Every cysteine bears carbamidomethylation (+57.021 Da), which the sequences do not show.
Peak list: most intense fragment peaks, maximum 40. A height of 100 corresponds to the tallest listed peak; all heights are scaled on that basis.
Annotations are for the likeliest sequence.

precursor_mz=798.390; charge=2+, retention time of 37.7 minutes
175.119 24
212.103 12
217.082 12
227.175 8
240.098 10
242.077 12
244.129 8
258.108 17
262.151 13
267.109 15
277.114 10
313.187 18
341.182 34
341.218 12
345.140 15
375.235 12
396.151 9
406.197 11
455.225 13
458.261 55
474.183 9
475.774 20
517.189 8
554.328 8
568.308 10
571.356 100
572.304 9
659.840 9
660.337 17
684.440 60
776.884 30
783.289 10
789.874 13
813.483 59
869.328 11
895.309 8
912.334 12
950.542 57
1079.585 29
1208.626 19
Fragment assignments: {"175.119": "y1 +R", "262.151": "y2 +S", "375.235": "y3 +L", "571.356": "y5 +PV", "684.440": "y6 +L", "813.483": "y7 +E", "950.542": "y8 +H", "475.774": "y8^2+", "1079.585": "y9 +E", "1208.626": "y10 +E", "517.189": "b4", "783.289": "b6 +EH", "912.334": "b7 +E", "554.328": "y5-NH3", "659.840": "y11-H2O^2+", "660.337": "y11-NH3^2+", "242.077": "b2-H2O", "895.309": "b7-NH3", "789.874": "precursor-NH3^2+", "240.098": "internal-EQ-H2O", "258.108": "internal-EQ", "267.109": "internal-EH", "396.151": "internal-EEH"}
Best candidate: (+43.01)-SEQEEHELPVLSR - near certain
PTMs: carbamylation on the N-terminus; Calculated mass: 1594.7587 Da; Intensity explained: 66%; Backbone bonds with an ion: 9 of 12; Protein match: SAM and SH3 domain-containing protein 3 (SASH3, O75995); Location: 131-143; Organism: Homo sapiens; Observed mass: 1594.765 Da; Order taken from the database: S1-Q3, P9-V10

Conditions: The specimen is from Homo sapiens. Experimental condition: clinical group: histologically normal; time: adult; material: monocytes; extract: basic reversed-phase peptide fractionation; method: basic reversed-phase fractionation, LTQ Orbitrap Elite; fraction: 24. Spectra were acquired by HCD fragmentation.